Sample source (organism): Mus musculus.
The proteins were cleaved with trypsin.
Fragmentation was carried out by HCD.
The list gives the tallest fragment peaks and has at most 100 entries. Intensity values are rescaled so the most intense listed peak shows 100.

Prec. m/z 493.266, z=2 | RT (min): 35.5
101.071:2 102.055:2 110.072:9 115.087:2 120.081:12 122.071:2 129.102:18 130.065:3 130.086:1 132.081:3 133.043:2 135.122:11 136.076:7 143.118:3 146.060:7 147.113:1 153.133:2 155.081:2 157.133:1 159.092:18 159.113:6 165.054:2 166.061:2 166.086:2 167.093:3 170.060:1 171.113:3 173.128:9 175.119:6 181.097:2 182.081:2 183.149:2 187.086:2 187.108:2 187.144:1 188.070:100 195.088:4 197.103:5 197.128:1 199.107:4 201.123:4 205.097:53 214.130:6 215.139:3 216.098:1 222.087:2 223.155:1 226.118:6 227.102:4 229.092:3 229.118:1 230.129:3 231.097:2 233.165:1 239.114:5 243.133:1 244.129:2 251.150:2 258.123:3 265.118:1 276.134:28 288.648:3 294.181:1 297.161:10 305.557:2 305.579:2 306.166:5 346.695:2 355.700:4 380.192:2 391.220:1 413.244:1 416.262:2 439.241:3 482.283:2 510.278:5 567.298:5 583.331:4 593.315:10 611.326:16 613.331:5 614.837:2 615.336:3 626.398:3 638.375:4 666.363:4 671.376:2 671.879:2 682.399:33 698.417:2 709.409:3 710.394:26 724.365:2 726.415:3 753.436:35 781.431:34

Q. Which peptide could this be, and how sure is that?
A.
1. GRPQATVAW: firm

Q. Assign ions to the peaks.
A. {"101.071": "imm(Q)", "159.092": "imm(W)", "187.086": "y1-18", "197.103": "b2-17", "205.097": "y1", "214.130": "b2", "258.123": "y2-18", "276.134": "y2", "297.161": "b6-18(2+)", "306.166": "b6(2+)", "346.695": "b7-18(2+)", "355.700": "b7(2+)", "391.220": "b8(2+)", "439.241": "b4", "482.283": "a5", "510.278": "b5", "583.331": "a6", "593.315": "b6-18", "611.326": "b6", "682.399": "a7", "710.394": "b7", "753.436": "a8", "781.431": "b8"}

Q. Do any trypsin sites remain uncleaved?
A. Zero.

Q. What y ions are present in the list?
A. y1 and y2.